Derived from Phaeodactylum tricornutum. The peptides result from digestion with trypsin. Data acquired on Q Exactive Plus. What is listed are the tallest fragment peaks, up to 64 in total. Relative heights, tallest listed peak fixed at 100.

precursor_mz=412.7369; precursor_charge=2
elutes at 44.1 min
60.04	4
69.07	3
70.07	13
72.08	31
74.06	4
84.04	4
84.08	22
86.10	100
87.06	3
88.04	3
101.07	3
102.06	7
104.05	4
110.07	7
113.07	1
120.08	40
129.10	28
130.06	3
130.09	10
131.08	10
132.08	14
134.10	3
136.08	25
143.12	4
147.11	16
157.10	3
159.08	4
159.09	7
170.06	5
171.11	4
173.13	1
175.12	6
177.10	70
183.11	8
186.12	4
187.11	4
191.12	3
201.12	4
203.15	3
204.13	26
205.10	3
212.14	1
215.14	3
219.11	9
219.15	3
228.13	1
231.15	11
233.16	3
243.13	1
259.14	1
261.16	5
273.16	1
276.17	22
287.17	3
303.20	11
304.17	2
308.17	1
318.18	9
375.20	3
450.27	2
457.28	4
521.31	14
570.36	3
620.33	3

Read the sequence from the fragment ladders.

Taking the precursor at m/z 412.7369 with its charge of 2+, we get a neutral mass of 823.459 Da.

From the C-terminus, the y series, with water plus one proton (19.018) as its origin:
y1 147.11: +128.09 = K
y2 204.13: +57.02 = G
y3 303.20: +99.07 = V
y4 450.27: +147.07 = F
y5 521.31: +71.04 = A
Interval from the last y ion to the full peptide (MH+): 303.16 = a mass that would fit F + R

b series (read from the N-terminus; start 1.007, a proton):
b1 205.10: +204.09 = F with the terminal +57.02
b2 304.17: +99.07 = V
b3 375.20: +71.03 = A

The matching sequence is [Carbamidomethyl]-FVAFVGK, which has a calculated mass of 823.459 Da.

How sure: fairly confident
Interpreted peaks: y(1) (147.11) | y(2) (204.13) | y(3) (303.20) | y(4) (450.27) | y(5) (521.31) | y(5)^2+ (261.16) | b(1) (205.10) | b(2) (304.17) | b(3) (375.20) | y(1)-H2O (129.10) | y(1)-NH3 (130.09) | y(2)-H2O (186.12) | y(2)-NH3 (187.11) | a(1) (177.10) | a(2) (276.17) | internal-VA-CO (143.12) | internal-VG (157.10) | internal-VA (171.11) | internal-AF-CO (191.12) | internal-AF (219.11) | internal-VAF (318.18) | imm. V (72.08) | imm. K-NH3 (84.08) | imm. F (120.08)